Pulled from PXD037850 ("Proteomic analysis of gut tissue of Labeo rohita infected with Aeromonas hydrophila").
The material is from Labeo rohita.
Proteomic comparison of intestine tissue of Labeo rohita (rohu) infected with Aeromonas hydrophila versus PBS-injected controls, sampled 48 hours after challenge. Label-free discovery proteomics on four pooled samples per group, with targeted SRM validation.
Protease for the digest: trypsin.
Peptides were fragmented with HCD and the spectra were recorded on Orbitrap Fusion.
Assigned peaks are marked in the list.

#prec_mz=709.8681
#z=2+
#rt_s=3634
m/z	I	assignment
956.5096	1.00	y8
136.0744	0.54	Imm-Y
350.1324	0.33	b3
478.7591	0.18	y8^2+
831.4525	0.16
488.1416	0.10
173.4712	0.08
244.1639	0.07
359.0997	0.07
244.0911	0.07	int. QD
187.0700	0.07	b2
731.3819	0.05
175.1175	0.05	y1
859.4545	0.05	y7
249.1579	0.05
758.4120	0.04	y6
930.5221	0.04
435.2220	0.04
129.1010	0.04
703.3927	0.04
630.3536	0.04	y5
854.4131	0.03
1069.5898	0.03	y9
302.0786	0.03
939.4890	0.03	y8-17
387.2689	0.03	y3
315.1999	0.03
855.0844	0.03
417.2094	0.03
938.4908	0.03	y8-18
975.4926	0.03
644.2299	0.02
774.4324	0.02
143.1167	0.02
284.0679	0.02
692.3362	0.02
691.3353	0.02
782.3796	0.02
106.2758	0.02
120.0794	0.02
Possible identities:
1) ADYIPTQQDVLR (prob. 99%)
Formula: C62H99N17O21
Calculated mass: 1417.7201 Da
Precursor mass error: +1.1 ppm
Explained intensity: 69%
Bonds covered: 8 of 11
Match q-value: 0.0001
Order taken from the database: A1-D2, Q8-D9, V10-L11